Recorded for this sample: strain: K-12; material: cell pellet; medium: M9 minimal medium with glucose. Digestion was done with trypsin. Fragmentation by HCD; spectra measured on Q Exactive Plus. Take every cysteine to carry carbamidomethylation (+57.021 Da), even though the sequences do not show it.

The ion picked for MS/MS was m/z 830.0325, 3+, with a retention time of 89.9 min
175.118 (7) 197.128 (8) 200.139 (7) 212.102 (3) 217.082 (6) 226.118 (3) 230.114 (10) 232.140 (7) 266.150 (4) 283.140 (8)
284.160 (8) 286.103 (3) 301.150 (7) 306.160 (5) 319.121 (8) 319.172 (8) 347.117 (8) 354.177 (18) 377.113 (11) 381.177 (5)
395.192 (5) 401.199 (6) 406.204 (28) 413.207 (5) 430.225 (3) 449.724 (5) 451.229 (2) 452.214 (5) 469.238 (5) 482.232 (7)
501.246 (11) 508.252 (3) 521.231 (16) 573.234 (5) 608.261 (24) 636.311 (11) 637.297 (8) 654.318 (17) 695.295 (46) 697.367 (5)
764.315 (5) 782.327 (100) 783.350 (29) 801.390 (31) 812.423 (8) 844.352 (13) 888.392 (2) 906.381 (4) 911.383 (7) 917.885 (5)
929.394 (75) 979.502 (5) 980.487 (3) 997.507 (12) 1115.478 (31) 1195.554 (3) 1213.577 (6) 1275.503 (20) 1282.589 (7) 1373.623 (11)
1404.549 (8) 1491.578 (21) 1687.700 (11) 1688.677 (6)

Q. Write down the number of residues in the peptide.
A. Peptide length = 23 residues.

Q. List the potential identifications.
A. QTAPAGQFPVSECWFSSSDSSGR [99%]

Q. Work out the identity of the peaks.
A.
y1	175.118
y2	232.140
y3	319.172
y4	406.204
y5	521.231
y6	608.261
y7	695.295
y8	782.327
y9	929.394
y10	1115.478
y11	1275.503
y12	1404.549
y13	1491.578
y15	1687.700
y15²⁺	844.352
y16²⁺	917.885
b2	230.114
b3	301.150
b5	469.238
b7	654.318
b8	801.390
b10	997.507
b12	1213.577
b13	1373.623
y8-H2O	764.315
y9-H2O	911.383
b2-H2O	212.102
b3-H2O	283.140
b4-NH3	381.177
b5-H2O	451.229
b5-NH3	452.214
b6-H2O	508.252
b7-H2O	636.311
b7-NH3	637.297
b10-H2O	979.502
b10-NH3	980.487
internal PV	197.128
internal SE	217.082
internal PAG	226.118
internal PVS-H2O	266.150
internal PVS	284.160
internal CW-CO	319.121
internal CW	347.117
internal PAGQ	354.177
internal SEC	377.113
internal PAGQF	501.246
internal PVSEC	573.234

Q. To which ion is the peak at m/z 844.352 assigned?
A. The peak at m/z 844.352 belongs to y15²⁺, i.e. the last 15 residues (PVSECWFSSSDSSGR), charge 2+.

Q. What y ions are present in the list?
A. y1, y2, y3, y4, y5, y6, y7, y8, y9, y10, y11, y12, y13, y15 and y16.

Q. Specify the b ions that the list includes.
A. b2, b3, b5, b7, b8, b10, b12 and b13.

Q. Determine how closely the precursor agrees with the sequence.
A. Error -0.2 ppm vs. calculated m/z 830.0326.